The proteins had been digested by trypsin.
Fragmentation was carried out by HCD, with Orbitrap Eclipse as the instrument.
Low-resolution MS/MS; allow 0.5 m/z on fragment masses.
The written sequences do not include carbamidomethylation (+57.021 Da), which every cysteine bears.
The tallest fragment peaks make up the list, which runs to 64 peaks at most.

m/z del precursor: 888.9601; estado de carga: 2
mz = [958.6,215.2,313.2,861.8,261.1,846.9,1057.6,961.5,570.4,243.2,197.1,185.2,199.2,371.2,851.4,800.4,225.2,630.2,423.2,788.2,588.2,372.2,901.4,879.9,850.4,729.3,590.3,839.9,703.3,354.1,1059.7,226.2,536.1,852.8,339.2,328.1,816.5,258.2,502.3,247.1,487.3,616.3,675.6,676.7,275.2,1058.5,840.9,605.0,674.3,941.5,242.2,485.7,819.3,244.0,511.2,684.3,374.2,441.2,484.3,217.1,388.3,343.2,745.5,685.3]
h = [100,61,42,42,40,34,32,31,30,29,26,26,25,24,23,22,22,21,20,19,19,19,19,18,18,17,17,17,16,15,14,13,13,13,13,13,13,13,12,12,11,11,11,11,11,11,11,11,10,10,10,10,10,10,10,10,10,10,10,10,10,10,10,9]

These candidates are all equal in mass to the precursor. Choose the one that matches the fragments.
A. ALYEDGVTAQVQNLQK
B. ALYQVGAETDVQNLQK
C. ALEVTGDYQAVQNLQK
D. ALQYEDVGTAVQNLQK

D. The b and y ions that match come to 6 for A, 7 for B, 7 for C and 13 for D.

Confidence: near certain, 99%
Ions assigned:
b2 185.2
y2 275.2
b3 313.2
y3 388.3
y4-H2O 484.3
y4 502.3
b5-NH3 588.2
y5 630.2
b6-NH3 703.3
y6 729.3
y7 800.4
b7 819.3
precursor-H2O²⁺ 879.9
y8 901.4
y9-NH3 941.5
y9 958.6
y10 1057.6
y10+i 1058.5